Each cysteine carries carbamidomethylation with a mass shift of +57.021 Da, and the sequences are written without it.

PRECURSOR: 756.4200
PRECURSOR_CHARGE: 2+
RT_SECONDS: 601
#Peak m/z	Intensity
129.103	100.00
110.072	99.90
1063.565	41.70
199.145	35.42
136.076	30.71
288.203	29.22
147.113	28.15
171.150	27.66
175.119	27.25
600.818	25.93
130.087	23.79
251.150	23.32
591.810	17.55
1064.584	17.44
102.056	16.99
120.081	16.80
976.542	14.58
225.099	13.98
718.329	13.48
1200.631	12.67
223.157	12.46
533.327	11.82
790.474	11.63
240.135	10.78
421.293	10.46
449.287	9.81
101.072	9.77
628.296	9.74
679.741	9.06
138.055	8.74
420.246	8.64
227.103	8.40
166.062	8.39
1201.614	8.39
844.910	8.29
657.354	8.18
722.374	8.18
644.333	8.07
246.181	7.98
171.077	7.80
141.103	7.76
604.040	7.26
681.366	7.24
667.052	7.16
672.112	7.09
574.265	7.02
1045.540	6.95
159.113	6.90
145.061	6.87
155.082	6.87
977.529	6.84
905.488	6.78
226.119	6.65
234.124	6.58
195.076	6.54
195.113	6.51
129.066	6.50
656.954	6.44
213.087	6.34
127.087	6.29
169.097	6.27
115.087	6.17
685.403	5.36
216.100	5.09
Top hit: VVLHSADKELSSVK
Match confidence: probable, 90%
Alternative assignments: none found
Modifications: none; Formula: C66H114N18O22; Explained intensity: 61%; Source protein: Kinesin-like protein KIF15 (KIF15, Q9NS87); Measured neutral mass: 1510.825 Da; Order taken from the database: K8-E9
Marked peaks: immonium E (102.056) | immonium H (110.072) | y1-H2O (129.103) | y1-NH3 (130.087) | y1 (147.113) | a2 (171.150) | b2 (199.145) | internal-LH-CO (223.157) | internal-HS (225.099) | y2 (246.181) | internal-LH (251.150) | y4 (420.246) | a4 (421.293) | b4 (449.287) | y5 (533.327) | y11-H2O^2 (591.810) | y11^2 (600.818) | y12^2 (657.354) | b7 (722.374) | y7 (790.474) | y8 (905.488) | y9 (976.542) | y10-H2O (1045.540) | y10 (1063.565) | y11 (1200.631)

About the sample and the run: Origin (species): Homo sapiens. Cultured ZR-75-1 cells fractionated into cytoplasmic fraction, proteins digested with trypsin, label-free LC-MS/MS on a Q Exactive; duplicate injections per sample. Sample details: strain: ZR-75-1; material: cultured breast cancer cells; health: breast carcinoma cell line; method: label-free LC-MS/MS, Q Exactive. For digestion, trypsin was used. Frag. method: HCD.